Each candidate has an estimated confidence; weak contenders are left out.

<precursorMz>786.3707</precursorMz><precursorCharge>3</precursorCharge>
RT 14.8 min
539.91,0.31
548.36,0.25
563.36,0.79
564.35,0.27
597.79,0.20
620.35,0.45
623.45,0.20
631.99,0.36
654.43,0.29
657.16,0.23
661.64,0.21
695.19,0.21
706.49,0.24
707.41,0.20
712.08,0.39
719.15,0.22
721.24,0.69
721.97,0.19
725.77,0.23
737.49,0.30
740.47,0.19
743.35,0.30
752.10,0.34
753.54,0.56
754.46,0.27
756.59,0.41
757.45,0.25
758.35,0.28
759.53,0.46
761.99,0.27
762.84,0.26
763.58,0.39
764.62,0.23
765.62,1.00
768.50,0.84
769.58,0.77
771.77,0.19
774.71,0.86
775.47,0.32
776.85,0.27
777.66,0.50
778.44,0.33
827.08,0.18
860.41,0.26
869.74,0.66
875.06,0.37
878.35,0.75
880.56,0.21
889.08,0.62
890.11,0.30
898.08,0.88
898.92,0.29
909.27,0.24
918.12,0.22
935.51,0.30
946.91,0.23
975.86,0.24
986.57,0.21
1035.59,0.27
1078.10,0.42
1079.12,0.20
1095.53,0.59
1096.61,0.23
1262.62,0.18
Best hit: TTSC[Carbamidomethyl]DTKLQGAVC[Carbamidomethyl]GGNSGPPPPR - confident, 99%
Modified residues: carbamidomethylation on C4 and carbamidomethylation on C13
Calculated monoisotopic mass: 2356.0900 Da
Intensity explained: 35%
Cleavages seen: 10 of 22
Species: Equus caballus
Neutral mass: 2356.090 Da
Stretches of unproven order: S3-L8, G10-A11, G15-S17, P20-R23
Annotation: 548.36 is y(11)^2+ | 563.36 is y(5) | 564.35 is y(5) iso1 | 597.79 is y(12)^2+ | 620.35 is y(6) | 631.99 is b(12)^2+ | 712.08 is b(13)^2+ | 719.15 is y(21)^3+ | 725.77 is y(15)^2+ | 740.47 is b(14)^2+ | 860.41 is y(9)-H2O or b(17)-H2O^2+ | 869.74 is b(17)^2+ | 878.35 is y(9) | 898.08 is b(18)^2+ | 935.51 is y(10) | 946.91 is b(19)^2+ | 1035.59 is b(9) | 1078.10 is y(21)^2+ | 1095.53 is y(11) | 1096.61 is y(11) iso1 | 1262.62 is b(12)

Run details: Source organism: Equus caballus. Tissue homogenized in RIPA buffer, SDS-PAGE, gel bands excised, in-gel trypsin digestion; nanoLC on PepMap C18 with a 60 min gradient, Orbitrap Fusion positive mode, DDA with CID ion-trap MS/MS. Peptides were produced with trypsin as the protease. Measured on Orbitrap Fusion. Fragment masses are of low resolution, good to about 0.5 m/z.